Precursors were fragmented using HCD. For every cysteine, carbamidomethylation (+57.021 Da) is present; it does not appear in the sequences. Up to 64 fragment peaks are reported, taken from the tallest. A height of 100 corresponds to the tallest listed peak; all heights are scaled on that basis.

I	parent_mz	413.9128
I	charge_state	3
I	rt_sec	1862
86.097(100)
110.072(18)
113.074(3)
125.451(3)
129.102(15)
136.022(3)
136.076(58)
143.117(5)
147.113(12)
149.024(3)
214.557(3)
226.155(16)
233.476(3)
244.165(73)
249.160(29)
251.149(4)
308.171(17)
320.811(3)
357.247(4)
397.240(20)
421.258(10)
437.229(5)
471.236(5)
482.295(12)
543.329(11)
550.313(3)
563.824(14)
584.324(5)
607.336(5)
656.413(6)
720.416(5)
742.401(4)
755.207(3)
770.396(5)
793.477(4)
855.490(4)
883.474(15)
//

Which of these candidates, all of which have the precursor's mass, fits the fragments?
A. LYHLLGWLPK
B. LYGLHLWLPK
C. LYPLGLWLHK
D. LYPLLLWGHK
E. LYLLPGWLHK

Choice B, LYGLHLWLPK. Matched fragment ions of the b and y series: 7 for A, 11 for B, 3 for C, 3 for D and 3 for E.

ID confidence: very high
Interpreted peaks:
ion	m/z
immonium L/I	86.10
immonium H	110.07
y1-18	129.10
immonium Y	136.08
y1	147.11
y2-18	226.16
y2	244.17
a2	249.16
internal LH	251.15
internal GLH	308.17
y3	357.25
y6^2	397.24
internal GLHL	421.26
internal HLW	437.23
internal YGLH	471.24
y8^2	482.30
y4	543.33
internal LHLW	550.31
y9^2	563.82
b5	584.32
y5	656.41
y6	793.48
a7	855.49
b7	883.47